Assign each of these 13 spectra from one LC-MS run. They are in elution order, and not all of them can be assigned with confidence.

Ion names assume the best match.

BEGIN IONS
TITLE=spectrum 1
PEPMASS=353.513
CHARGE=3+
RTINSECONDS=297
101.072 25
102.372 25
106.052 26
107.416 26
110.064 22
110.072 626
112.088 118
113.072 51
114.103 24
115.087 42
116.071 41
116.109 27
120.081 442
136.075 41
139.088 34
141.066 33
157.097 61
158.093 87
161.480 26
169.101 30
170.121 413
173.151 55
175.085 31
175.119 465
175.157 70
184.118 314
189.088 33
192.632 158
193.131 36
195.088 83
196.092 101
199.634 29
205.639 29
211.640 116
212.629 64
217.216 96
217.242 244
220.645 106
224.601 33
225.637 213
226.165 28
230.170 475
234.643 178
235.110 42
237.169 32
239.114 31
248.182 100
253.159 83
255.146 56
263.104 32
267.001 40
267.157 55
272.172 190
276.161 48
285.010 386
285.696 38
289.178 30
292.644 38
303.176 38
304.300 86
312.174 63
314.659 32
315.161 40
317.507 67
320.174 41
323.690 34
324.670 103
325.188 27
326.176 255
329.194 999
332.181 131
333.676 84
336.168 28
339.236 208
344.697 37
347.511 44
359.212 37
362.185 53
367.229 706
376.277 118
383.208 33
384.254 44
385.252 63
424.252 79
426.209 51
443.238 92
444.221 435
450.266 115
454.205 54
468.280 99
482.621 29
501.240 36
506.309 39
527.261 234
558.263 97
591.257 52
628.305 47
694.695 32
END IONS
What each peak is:
175.12  y1 +R
272.17  y2 +P
329.19  y3 +G
444.22  y4 +D
591.26  y5 +M[Oxidation]
367.23  b1 +[TMT6plex]-H
184.12  b1²⁺
468.28  b2 +T
234.64  b2²⁺
158.09  y1-NH3
255.15  y2-NH3
426.21  y4-H2O
527.26  y5-CH4SO
628.31  y6-CH4SO
450.27  b2-H2O
225.64  b2-H2O²⁺
339.24  a1
332.18  precursor-CH4SO³⁺
347.51  precursor-H2O³⁺
110.07  imm. H
112.09  imm. R-NH3
230.17  whole tag
Ranking:
#1 [TMT6plex]-HTM[Oxidation]DGPR (0.99)

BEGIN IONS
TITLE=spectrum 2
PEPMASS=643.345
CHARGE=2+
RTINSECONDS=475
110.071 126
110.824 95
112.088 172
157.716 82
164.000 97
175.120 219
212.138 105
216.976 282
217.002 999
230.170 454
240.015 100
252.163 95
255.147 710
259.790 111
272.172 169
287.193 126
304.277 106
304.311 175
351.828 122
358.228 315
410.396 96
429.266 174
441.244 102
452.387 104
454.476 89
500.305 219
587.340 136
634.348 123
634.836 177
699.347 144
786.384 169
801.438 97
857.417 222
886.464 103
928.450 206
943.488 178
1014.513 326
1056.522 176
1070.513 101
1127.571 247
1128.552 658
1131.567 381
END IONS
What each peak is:
175.12  y1 +R
272.17  y2 +P
699.35  y8
786.38  y9 +S
857.42  y10 +A
928.45  y11 +A
287.19  b1 +[TMT6plex]-G
358.23  b2 +A
429.27  b3 +A
500.31  b4 +A
587.34  b5 +S
886.46  b9
943.49  b10 +G
1014.51  b11 +A
255.15  y2-NH3
634.35  precursor-H2O²⁺
634.84  precursor-NH3²⁺
112.09  imm. R-NH3
230.17  whole tag
Ranking:
#1 [TMT6plex]-GAAASGGQGGAPR (0.99)

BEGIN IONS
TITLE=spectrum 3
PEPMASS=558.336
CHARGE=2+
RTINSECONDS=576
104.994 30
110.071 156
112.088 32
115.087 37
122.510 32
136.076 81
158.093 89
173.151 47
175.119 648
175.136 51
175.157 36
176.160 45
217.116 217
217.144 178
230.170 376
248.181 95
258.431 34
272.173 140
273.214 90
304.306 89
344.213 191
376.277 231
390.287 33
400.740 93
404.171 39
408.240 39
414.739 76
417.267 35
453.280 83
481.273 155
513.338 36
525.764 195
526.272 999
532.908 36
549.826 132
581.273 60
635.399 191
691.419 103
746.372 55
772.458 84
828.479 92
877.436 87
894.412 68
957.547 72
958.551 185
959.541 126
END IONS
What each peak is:
175.12  y1 +R
635.40  y5
772.46  y6 +H
344.21  b1 +[TMT6plex]-N
481.27  b2 +H
691.42  b4 +PL
828.48  b5 +H
414.74  b5²⁺
158.09  y1-NH3
408.24  y3-NH3
453.28  a2
549.83  precursor-NH3²⁺
110.07  imm. H
112.09  imm. R-NH3
230.17  whole tag
Ranking:
#1 [TMT6plex]-NHPLHIR (0.95)

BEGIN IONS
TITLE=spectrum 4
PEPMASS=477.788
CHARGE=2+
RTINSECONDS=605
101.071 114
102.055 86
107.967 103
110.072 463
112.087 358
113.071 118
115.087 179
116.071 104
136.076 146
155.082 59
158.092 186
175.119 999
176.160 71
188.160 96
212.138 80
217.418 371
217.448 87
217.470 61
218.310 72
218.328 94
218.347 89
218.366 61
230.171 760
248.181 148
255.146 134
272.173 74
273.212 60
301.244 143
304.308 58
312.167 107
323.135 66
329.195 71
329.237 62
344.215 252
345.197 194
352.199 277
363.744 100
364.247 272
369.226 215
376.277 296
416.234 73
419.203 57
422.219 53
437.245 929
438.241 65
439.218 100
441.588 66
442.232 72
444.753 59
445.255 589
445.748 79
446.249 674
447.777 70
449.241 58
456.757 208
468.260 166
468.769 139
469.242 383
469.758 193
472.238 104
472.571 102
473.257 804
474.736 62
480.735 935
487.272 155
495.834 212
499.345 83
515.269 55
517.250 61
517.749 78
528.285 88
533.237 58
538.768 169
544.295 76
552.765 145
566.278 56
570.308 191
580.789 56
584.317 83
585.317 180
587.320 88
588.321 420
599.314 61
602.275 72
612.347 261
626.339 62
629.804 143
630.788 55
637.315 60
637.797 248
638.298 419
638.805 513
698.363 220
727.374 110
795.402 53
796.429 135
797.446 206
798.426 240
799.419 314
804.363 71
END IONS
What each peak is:
175.12  y1 +R
626.34  y6
329.24  b1 +[TMT6plex]-V
499.35  b3 +GI
158.09  y1-NH3
301.24  a1
110.07  imm. H
112.09  imm. R-NH3
230.17  whole tag
Ranking:
#1 [TMT6plex]-VGIHSGR (0.70)
Further peaks fit a co-eluting peptide: [TMT6plex]-DAATPPR (2+), giving y2 272.17, y3 369.23, b2 416.23, b3 487.27, b4 588.32, y6 612.35

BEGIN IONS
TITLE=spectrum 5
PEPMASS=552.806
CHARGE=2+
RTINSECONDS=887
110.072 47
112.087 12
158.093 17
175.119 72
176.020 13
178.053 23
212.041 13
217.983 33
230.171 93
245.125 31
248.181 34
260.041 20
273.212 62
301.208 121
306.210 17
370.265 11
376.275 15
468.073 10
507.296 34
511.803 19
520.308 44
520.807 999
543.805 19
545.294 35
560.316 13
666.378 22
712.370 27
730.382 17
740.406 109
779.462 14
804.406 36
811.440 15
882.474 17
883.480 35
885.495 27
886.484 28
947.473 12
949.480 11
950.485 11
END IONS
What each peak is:
175.12  y1 +R
560.32  y6
804.41  y8 +PM[Oxidation]
301.21  b1 +[TMT6plex]-A
545.29  b3 +PM[Oxidation]
730.38  b6 +GAG
158.09  y1-NH3
245.13  y2-NH3
740.41  y8-CH4SO
666.38  b6-CH4SO
712.37  b6-H2O
779.46  b7-CH4SO
273.21  a1
370.27  a2
520.81  precursor-CH4SO²⁺
543.81  precursor-H2O²⁺
112.09  imm. R-NH3
230.17  whole tag
Ranking:
#1 [TMT6plex]-APM[Oxidation]GAGISR (0.99)

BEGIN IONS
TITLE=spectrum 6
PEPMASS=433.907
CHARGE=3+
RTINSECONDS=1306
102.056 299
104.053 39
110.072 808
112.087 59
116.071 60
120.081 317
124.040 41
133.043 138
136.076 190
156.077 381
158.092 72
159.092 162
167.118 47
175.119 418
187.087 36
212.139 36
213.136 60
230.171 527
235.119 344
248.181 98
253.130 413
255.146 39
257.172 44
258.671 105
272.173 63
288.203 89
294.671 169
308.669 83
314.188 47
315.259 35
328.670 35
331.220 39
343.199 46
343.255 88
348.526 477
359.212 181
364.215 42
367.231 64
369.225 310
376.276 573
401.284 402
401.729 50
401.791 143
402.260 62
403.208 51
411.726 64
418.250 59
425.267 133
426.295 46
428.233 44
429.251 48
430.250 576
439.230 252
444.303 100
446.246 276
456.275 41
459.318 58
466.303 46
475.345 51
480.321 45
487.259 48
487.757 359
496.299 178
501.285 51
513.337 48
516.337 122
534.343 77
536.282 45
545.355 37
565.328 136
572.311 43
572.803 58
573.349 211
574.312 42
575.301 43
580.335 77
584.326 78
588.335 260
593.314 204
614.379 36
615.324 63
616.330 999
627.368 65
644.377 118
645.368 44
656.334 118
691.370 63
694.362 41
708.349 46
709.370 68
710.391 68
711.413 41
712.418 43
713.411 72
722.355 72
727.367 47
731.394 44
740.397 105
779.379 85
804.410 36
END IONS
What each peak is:
175.12  y1 +R
288.20  y2 +L
425.27  y3 +H
213.14  y3²⁺
496.30  y4 +A
656.33  y5 +C[Carbamidomethyl]
328.67  y5²⁺
727.37  y6 +A
343.26  b1 +[TMT6plex]-L
444.30  b2 +T
573.35  b3 +E
644.38  b4 +A
804.41  b5 +C[Carbamidomethyl]
158.09  y1-NH3
426.30  b2-H2O
315.26  a1
545.36  a3
428.23  precursor-NH3³⁺
102.06  imm. E
110.07  imm. H
112.09  imm. R-NH3
133.04  imm. C(cam)
230.17  whole tag
Ranking:
#1 [TMT6plex]-LTEAC[Carbamidomethyl]AHLR (0.99)

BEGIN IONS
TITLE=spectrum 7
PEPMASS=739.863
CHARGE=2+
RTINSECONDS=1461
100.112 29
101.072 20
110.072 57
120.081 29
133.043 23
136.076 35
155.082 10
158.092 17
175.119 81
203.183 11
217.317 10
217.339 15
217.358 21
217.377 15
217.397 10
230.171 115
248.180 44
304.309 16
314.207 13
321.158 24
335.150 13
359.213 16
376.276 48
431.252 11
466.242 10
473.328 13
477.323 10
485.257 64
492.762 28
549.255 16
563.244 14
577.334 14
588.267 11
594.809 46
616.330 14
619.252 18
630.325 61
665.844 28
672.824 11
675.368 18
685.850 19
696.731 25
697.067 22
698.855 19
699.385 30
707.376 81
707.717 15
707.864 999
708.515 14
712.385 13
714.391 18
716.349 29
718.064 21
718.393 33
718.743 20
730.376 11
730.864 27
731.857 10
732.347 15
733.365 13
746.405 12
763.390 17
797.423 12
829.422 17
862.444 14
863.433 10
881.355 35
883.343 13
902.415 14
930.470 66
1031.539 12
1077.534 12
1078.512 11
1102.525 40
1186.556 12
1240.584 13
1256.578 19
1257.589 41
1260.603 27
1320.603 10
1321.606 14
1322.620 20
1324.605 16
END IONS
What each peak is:
175.12  y1 +R
466.24  y3 +QY
829.42  y6 +LYS
930.47  y7 +T
1102.53  y9 +GD
549.26  b3 +[TMT6plex]-M[Oxidation]GD
763.39  b5 +TL
158.09  y1-NH3
321.16  y2-NH3
485.26  b3-CH4SO
699.39  b5-CH4SO
707.86  precursor-CH4SO²⁺
730.86  precursor-H2O²⁺
101.07  imm. Q
136.08  imm. Y
230.17  whole tag
Ranking:
#1 [TMT6plex]-M[Oxidation]GDTLYSQYR (0.90)

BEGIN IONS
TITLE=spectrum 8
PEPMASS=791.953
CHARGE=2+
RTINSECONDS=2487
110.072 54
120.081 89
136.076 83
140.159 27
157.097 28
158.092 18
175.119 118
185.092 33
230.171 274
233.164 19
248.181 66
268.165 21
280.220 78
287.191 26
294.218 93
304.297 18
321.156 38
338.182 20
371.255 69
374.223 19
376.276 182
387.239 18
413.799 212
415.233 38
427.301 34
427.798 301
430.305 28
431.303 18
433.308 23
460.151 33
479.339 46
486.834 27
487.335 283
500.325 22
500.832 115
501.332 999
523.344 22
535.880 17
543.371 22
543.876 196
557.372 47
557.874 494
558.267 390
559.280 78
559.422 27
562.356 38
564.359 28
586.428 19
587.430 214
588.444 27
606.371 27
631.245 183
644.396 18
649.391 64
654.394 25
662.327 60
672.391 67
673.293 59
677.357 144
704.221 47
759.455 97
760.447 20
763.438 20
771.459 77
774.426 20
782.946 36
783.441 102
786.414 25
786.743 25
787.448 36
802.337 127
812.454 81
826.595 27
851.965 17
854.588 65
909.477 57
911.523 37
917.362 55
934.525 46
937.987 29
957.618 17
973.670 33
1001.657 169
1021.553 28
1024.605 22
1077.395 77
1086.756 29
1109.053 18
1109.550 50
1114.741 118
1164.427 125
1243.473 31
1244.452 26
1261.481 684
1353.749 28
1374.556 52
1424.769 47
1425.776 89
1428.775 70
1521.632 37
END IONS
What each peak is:
376.28  y1 +K[TMT6plex]
562.36  y2 +W
649.39  y3 +S
812.45  y4 +Y
911.52  y5 +V
1024.61  y6 +L
287.19  b1 +[TMT6plex]-G
374.22  b2 +S
672.39  b5 +GQL
771.46  b6 +V
934.53  b7 +Y
1021.55  b8 +S
644.40  a5
782.95  precursor-H2O²⁺
783.44  precursor-NH3²⁺
136.08  imm. Y
230.17  whole tag
Ranking:
#1 [TMT6plex]-GSGQLVYSWK[TMT6plex] (0.90)
Further peaks fit a co-eluting peptide: [TMT6plex]-K[TMT6plex]PGIFIPSC[Carbamidomethyl]DEDGYYR (3+), giving y1 175.12, y2 338.18, y4 558.27, y5 673.29, y6 802.34, b4 854.59, y7 917.36, b5 1001.66, y8 1077.40, b6 1114.74, y9 1164.43, y10 1261.48, y12 1521.63

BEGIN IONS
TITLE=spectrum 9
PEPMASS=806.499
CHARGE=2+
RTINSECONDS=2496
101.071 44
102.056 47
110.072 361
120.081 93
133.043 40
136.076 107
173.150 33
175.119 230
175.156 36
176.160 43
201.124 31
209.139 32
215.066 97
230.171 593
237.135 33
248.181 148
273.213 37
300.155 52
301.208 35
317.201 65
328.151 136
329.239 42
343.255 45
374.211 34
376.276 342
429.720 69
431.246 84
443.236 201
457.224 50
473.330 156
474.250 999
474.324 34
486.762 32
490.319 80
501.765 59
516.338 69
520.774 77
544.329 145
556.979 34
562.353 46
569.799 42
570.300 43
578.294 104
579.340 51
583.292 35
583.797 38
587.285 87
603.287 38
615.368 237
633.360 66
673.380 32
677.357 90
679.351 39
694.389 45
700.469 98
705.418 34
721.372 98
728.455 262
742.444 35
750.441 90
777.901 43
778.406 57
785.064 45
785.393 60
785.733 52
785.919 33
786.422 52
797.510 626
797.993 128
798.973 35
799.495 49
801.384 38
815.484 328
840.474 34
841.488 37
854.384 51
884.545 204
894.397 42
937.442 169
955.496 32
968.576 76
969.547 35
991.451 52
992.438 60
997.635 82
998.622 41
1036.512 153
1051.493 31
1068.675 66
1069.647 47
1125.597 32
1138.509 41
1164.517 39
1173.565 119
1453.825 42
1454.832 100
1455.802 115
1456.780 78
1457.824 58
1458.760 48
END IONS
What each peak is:
376.28  y1 +K[TMT6plex]
490.32  y2 +N
797.51  y5 +PPL
884.55  y6 +S
997.64  y7 +L
1068.68  y8 +A
317.20  b1 +[TMT6plex]-S
431.25  b2 +N
544.33  b3 +L
615.37  b4 +A
728.46  b5 +L
815.48  b6 +S
516.34  a3
797.99  precursor-NH3²⁺
230.17  whole tag
Ranking:
#1 [TMT6plex]-SNLALSPPLNK[TMT6plex] (0.99)

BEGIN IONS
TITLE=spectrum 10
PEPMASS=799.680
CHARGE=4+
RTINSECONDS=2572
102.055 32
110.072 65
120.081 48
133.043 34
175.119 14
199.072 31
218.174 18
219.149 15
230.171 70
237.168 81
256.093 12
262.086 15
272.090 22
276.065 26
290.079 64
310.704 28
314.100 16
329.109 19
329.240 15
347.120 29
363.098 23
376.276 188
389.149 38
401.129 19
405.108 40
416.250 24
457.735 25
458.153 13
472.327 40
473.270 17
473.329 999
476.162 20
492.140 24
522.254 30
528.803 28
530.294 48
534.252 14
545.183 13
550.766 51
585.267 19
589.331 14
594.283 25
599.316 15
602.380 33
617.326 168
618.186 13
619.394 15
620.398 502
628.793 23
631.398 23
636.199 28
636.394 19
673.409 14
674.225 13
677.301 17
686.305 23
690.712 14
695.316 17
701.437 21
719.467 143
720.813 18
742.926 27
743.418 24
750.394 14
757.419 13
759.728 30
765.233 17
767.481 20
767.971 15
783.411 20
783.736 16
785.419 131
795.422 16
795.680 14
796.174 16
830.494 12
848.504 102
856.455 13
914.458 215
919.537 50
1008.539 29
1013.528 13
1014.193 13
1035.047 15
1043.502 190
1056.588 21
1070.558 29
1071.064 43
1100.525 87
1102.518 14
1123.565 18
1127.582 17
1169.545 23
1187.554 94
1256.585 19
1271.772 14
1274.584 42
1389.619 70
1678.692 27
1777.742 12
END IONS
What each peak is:
175.12  y1 +R
701.44  y6
848.50  y7 +F
919.54  y8 +A
1056.59  y9 +H
528.80  y9²⁺
856.46  y15²⁺
1127.58  b7
742.93  b8²⁺ +K[TMT6plex]
1035.05  b13²⁺
1070.56  b14²⁺ +A
759.73  b15³⁺ +H
783.41  b16³⁺ +A
830.49  y7-H2O
416.25  y7-NH3²⁺
795.42  precursor-NH3⁴⁺
102.06  imm. E
110.07  imm. H
120.08  imm. F
230.17  whole tag
795.68  precursor-NH3⁴⁺ M+1
1071.06  b14²⁺ M+1
Ranking:
#1 [TMT6plex]-HFQLEQDK[TMT6plex]PEEQTAHAFVNVLTR (0.90)
Further peaks fit a co-eluting peptide: [TMT6plex]-WNSPAEEGSSDC[Carbamidomethyl]EVFPK[TMT6plex] (3+), giving y1 376.28, y2 473.33, b2 530.29, b3 617.33, y3 620.40, y4 719.47, b5 785.42, b6 914.46, y6 1008.54, b7 1043.50, b8 1100.53, y7 1123.57, b9 1187.55, b10 1274.58, b11 1389.62, b13 1678.69

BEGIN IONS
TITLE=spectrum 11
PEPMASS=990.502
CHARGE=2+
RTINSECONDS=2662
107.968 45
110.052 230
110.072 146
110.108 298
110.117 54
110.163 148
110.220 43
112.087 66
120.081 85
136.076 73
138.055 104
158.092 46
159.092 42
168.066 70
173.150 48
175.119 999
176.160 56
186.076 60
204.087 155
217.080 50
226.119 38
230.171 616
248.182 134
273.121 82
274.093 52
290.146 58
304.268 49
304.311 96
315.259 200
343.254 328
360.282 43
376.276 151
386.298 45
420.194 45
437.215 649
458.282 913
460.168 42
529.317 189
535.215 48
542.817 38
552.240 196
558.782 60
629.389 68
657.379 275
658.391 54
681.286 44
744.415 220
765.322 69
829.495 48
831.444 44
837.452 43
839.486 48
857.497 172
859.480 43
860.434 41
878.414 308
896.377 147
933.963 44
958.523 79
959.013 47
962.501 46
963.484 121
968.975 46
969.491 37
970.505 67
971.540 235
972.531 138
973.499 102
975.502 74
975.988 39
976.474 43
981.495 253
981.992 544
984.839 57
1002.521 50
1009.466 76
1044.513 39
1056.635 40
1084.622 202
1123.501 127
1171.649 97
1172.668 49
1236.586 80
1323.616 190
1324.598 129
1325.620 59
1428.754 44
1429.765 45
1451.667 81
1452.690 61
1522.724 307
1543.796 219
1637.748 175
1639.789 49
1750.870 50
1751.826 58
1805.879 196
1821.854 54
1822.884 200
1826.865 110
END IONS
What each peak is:
175.12  y1 +R
290.15  y2 +D
437.22  y3 +F
552.24  y4 +D
681.29  y5 +E
896.38  y7 +SQ
1009.47  y8 +L
1123.50  y9 +N
1236.59  y10 +L
1323.62  y11 +S
1451.67  y12 +Q
1522.72  y13 +A
1637.75  y14 +D
343.25  b1 +[TMT6plex]-L
458.28  b2 +D
529.32  b3 +A
657.38  b4 +Q
744.42  b5 +S
857.50  b6 +L
971.54  b7 +N
1084.62  b8 +L
1171.65  b9 +S
1428.75  b11 +QE
1543.80  b12 +D
1805.88  b14 +FD
158.09  y1-NH3
273.12  y2-NH3
420.19  y3-NH3
535.22  y4-NH3
839.49  b6-H2O
315.26  a1
829.50  a6
981.50  precursor-H2O²⁺
981.99  precursor-NH3²⁺
460.17  internal SQED
112.09  imm. R-NH3
120.08  imm. F
230.17  whole tag
1429.77  b11 M+1
Ranking:
#1 [TMT6plex]-LDAQSLNLSQEDFDR (0.99)

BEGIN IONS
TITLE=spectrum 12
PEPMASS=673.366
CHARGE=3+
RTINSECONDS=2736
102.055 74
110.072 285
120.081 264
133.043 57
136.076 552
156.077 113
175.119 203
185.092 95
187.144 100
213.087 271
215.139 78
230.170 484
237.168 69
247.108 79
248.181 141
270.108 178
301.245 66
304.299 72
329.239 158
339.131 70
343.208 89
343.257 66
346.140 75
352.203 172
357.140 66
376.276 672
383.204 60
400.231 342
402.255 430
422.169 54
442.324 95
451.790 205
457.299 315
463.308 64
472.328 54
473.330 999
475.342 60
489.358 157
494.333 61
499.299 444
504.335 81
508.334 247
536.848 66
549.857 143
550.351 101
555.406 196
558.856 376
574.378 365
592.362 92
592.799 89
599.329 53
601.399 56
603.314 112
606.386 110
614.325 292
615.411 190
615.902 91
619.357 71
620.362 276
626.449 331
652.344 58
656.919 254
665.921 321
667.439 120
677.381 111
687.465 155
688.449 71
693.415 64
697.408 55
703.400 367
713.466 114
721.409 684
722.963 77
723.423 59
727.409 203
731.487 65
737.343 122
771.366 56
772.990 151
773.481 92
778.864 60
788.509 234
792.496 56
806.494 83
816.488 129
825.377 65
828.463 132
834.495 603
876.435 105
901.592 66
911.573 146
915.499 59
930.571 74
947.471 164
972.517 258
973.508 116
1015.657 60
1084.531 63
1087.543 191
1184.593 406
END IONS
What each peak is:
175.12  y1 +R
343.21  y3 +PA
400.23  y4 +G
499.30  y5 +V
614.33  y6 +D
727.41  y7 +L
828.46  y8 +T
915.50  y9 +S
972.52  y10 +G
1087.54  y11 +D
1184.59  y12 +P
592.80  y12²⁺
329.24  b1 +[TMT6plex]-V
457.30  b2 +Q
620.36  b3 +Y
721.41  b4 +T
834.50  b5 +L
383.20  y4-NH3
703.40  b4-H2O
816.49  b5-H2O
301.25  a1
592.36  a3
693.42  a4
806.49  a5
270.11  internal PDG
357.14  internal PDGS
136.08  imm. Y
230.17  whole tag
Ranking:
#1 [TMT6plex]-VQYTLPDGSTLDVGPAR (0.99)
Further peaks fit a co-eluting peptide: [TMT6plex]-TK[TMT6plex]DVLTITLTPK[TMT6plex] (3+), giving y1 376.28, y2 473.33, y3 574.38, y4 687.47, y5 788.51, y6 901.59, b5 1015.66

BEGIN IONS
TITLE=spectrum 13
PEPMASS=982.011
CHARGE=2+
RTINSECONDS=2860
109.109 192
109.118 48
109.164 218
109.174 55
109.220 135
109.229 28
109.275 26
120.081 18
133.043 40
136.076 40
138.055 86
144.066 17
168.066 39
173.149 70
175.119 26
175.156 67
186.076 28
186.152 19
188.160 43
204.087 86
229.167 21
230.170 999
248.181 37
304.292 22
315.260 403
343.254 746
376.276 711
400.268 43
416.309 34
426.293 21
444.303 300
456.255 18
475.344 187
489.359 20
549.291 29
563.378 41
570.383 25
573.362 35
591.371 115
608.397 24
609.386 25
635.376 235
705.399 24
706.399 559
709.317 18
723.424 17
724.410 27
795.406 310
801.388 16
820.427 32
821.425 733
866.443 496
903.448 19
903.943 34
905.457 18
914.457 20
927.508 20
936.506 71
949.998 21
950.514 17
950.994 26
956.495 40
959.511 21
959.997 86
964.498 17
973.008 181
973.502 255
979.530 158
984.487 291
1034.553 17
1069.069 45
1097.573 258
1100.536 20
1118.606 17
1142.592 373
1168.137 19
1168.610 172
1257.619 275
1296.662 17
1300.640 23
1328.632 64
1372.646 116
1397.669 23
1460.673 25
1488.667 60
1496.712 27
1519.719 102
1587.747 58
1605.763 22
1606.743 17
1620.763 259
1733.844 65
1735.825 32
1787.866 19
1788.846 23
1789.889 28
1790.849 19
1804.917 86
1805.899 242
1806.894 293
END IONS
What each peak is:
376.28  y1 +K[TMT6plex]
475.34  y2 +V
635.38  y3 +C[Carbamidomethyl]
795.41  y4 +C[Carbamidomethyl]
866.44  y5 +A
979.53  y6 +I
1142.59  y7 +Y
1257.62  y8 +D
1372.65  y9 +D
1519.72  y10 +F
1620.76  y11 +T
343.25  b1 +[TMT6plex]-I
444.30  b2 +T
591.37  b3 +F
706.40  b4 +D
821.43  b5 +D
984.49  b6 +Y
1097.57  b7 +I
1168.61  b8 +A
1328.63  b9 +C[Carbamidomethyl]
1488.67  b10 +C[Carbamidomethyl]
1587.75  b11 +V
426.29  b2-H2O
573.36  b3-H2O
315.26  a1
416.31  a2
563.38  a3
956.50  a6
1300.64  a9
1460.67  a10
973.01  precursor-H2O²⁺
973.50  precursor-NH3²⁺
120.08  imm. F
133.04  imm. C(cam)
136.08  imm. Y
230.17  whole tag
Ranking:
#1 [TMT6plex]-ITFDDYIAC[Carbamidomethyl]C[Carbamidomethyl]VK[TMT6plex] (0.99)

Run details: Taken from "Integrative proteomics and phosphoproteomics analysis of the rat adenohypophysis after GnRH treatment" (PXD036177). organism=Rattus norvegicus. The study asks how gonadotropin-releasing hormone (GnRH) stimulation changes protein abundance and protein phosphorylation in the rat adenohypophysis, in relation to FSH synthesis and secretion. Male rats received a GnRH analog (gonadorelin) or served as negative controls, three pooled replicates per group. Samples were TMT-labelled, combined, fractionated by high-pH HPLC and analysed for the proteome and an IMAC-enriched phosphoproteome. Recorded for this sample: material: adenohypophysis; multiplexed conditions: negative control and GnRH (gonadorelin) treated. Protease for the digest: trypsin. Which instrument and fragmentation? Q Exactive HF and HCD.